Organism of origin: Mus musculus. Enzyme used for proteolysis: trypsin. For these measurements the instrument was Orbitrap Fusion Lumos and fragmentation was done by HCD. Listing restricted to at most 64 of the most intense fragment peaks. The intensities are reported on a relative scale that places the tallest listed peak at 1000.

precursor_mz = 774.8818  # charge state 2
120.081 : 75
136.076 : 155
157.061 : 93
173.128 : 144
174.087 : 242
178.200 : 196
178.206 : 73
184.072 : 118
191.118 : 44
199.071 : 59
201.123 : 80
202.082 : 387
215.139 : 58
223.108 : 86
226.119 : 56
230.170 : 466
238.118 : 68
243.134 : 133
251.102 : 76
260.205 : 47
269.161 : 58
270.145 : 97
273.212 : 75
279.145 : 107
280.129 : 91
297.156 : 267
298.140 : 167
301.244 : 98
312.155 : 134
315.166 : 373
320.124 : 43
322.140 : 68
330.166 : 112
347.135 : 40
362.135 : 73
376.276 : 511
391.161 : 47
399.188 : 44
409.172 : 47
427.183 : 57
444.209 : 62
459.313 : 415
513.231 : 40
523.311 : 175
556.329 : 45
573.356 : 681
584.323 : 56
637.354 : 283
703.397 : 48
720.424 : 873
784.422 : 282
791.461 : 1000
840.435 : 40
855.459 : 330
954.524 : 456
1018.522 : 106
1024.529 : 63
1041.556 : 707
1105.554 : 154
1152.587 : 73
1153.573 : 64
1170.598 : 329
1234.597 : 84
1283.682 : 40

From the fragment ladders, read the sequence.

The precursor at m/z 774.8818 with charge 2+ has a neutral mass of 1547.749 Da.

The y-ion series, read from the C-terminus, with a start of 19.018 (water plus a proton):
y1 376.276: +357.258 = K(+229.16)
y2 523.311: +147.035 = M(+15.99)
y3 637.354: +114.043 = N
y4 784.422: +147.068 = F
y5 855.459: +71.037 = A
y6 1018.522: +163.063 = Y
y7 1105.554: +87.032 = S
y8 1234.597: +129.043 = E
From the last y ion to the intact peptide (MH+): 314.16 = an unresolved gap

Starting from a proton (1.007), the b series reads from the N-terminus:
b2 202.082: +201.075 = a gap that fits N + S (order open)
b3 315.166: +113.084 = L/I
b4 444.209: +129.043 = E

Partial sequence: <201.075>LESYAFNM(ox)K(tmt). L = Leu or Ile.

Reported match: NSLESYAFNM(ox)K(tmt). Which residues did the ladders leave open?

Gap 201.075 -> NS (201.075)
Whole peptide: calculated 1547.749 Da, measured 1547.749.

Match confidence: 0.99
Peak annotations: [(120.081, "immonium F"), (136.076, "immonium Y"), (174.087, "a_2"), (184.072, "b_2-18"), (202.082, "b_2"), (230.170, "intact tag"), (297.156, "b_3-18"), (298.140, "b_3-17"), (312.155, "int(SLE-18)"), (315.166, "b_3"), (322.140, "int(SYA)"), (330.166, "int(SLE)"), (376.276, "y_1"), (427.183, "b_4-17"), (444.209, "b_4"), (459.313, "y_2-64"), (513.231, "b_5-18"), (523.311, "y_2"), (573.356, "y_3-64"), (637.354, "y_3"), (720.424, "y_4-64"), (784.422, "y_4"), (791.461, "y_5-64"), (855.459, "y_5"), (954.524, "y_6-64"), (1018.522, "y_6"), (1041.556, "y_7-64"), (1105.554, "y_7"), (1170.598, "y_8-64"), (1234.597, "y_8"), (1283.682, "y_9-64")]